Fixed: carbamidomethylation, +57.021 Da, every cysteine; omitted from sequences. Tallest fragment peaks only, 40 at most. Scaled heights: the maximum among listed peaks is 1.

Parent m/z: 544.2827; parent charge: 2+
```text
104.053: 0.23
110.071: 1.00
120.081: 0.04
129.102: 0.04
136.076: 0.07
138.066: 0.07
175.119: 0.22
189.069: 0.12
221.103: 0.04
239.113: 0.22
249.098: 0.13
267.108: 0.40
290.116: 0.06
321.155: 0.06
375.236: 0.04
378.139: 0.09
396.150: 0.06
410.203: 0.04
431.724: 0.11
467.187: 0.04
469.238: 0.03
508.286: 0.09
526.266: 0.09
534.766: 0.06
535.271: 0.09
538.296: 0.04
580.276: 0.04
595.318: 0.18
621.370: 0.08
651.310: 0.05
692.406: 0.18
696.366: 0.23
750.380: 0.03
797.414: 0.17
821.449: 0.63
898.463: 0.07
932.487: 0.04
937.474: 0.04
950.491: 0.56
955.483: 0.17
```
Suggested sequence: HEEALAVYR
Probability correct: 99%
Mods: none | Formula: C48H74N14O15 | Theoretical neutral mass: 1086.5458 Da | Precursor error: +4.6 ppm | Backbone bonds with an ion: 8 of 8 | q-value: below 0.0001 | Organism: Marchantia polymorpha
Ion assignments:
```text
104.053: 0.23 <unknown>
110.071: 1.00 <imm(H)>
120.081: 0.04 <unknown>
129.102: 0.04 <unknown>
136.076: 0.07 <imm(Y)>
138.066: 0.07 <unknown>
175.119: 0.22 <y1>
189.069: 0.12 <unknown>
221.103: 0.04 <unknown>
239.113: 0.22 <a2>
249.098: 0.13 <b2-H2O>
267.108: 0.40 <b2>
290.116: 0.06 <unknown>
321.155: 0.06 <y2-NH3>
375.236: 0.04 <unknown>
378.139: 0.09 <b3-H2O>
396.150: 0.06 <b3>
410.203: 0.04 <unknown>
431.724: 0.11 <unknown>
467.187: 0.04 <b4>
469.238: 0.03 <unknown>
508.286: 0.09 <y4>
526.266: 0.09 <unknown>
534.766: 0.06 <unknown>
535.271: 0.09 <precursor-H2O^2>
538.296: 0.04 <unknown>
580.276: 0.04 <b5>
595.318: 0.18 <unknown>
621.370: 0.08 <y5>
651.310: 0.05 <b6>
692.406: 0.18 <y6>
696.366: 0.23 <unknown>
750.380: 0.03 <b7>
797.414: 0.17 <unknown>
821.449: 0.63 <y7>
898.463: 0.07 <unknown>
932.487: 0.04 <y8-H2O>
937.474: 0.04 <unknown>
950.491: 0.56 <y8>
955.483: 0.17 <unknown>
```

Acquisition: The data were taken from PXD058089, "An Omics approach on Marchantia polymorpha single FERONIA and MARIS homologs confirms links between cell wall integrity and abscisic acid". Derived from Marchantia polymorpha. Experimental condition: run type: fraction series; material: thallus with rhizoids; pooled conditions: Tak-1, Tak-2, Mpfer-1, Mpmri-1; extract: strong cation exchange fractionation; fraction: SCX fraction 8. Cleaved with trypsin. Recorded with HCD fragmentation (instrument: Q Exactive Plus).